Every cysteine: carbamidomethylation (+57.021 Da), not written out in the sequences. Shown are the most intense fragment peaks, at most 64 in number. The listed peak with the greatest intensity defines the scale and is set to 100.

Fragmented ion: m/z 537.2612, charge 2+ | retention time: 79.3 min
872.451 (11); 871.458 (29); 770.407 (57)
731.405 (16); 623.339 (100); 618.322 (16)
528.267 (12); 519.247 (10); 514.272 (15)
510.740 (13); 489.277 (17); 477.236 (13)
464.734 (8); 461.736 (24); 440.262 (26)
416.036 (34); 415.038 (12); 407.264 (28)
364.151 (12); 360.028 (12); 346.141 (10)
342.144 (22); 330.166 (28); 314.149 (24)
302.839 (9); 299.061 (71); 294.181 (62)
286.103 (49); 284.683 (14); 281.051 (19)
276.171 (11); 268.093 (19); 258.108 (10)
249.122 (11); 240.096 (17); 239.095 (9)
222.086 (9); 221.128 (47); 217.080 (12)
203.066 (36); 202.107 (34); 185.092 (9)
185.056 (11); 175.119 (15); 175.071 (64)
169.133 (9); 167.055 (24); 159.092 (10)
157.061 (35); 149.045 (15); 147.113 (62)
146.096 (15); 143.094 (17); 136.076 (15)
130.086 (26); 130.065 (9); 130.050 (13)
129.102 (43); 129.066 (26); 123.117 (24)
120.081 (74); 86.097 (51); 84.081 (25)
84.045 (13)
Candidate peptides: {"N(+0.98)STFSELFK": "98%"}
Calculated monoisotopic mass: 1072.5077 Da; Precursor error: +0.1 ppm; Bonds covered: 6 of 8; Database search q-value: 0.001; Precursor neutral mass: 1072.508 Da; Order taken from the database: N1-S2, S5-E6
Fragment matches: imm. E-H2O at 84.045; imm. K-NH3 at 84.081; imm. L/I at 86.097; imm. F at 120.081; y1-H2O at 129.102; y1-NH3 at 130.086; y1 at 147.113; a2 at 175.071; b2-H2O at 185.056; b2 at 203.066; internal SE at 217.080; internal TF-CO at 221.128; internal TF at 249.122; y2-H2O at 276.171; b3-H2O at 286.103; y2 at 294.181; internal SEL at 330.166; internal FSE-H2O at 346.141; internal FSE at 364.151; y3 at 407.264; internal FSEL at 477.236; y5 at 623.339; y6 at 770.407; y7 at 871.458

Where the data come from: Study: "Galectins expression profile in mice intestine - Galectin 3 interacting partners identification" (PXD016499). The sample derives from Mus musculus. Experimental condition: strain: C57BL/6; material: jejunum enterocytes. Digested with trypsin. Dissociation method: HCD.